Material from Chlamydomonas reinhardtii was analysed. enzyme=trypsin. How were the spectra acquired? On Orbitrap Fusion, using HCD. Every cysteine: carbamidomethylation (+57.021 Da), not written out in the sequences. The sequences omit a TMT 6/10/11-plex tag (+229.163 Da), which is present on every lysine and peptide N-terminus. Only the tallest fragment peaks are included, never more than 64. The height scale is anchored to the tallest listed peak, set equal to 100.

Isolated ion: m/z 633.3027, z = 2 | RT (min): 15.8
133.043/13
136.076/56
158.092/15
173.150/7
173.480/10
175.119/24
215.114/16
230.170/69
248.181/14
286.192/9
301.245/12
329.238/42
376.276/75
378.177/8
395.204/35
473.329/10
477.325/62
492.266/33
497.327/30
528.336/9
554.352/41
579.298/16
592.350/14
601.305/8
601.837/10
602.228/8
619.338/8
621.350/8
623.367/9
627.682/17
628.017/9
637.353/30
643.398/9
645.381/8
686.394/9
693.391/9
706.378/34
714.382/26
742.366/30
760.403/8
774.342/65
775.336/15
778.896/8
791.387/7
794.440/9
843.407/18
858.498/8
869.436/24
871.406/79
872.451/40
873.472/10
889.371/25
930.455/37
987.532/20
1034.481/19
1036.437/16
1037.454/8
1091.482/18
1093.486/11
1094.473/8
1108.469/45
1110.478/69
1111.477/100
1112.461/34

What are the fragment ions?
* 175.119 = y1
* 395.204 = y3
* 774.342 = y6
* 889.371 = y7
* 492.266 = b2
* 579.298 = b3
* 742.366 = b4
* 871.406 = b5
* 1034.481 = b6
* 1091.482 = b7
* 158.092 = y1-NH3
* 215.114 = y2-NH3
* 378.177 = y3-NH3
* 843.407 = a5
* 136.076 = immonium Y
* 230.170 = intact tag

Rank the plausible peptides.
1. FDSYEYGR | confident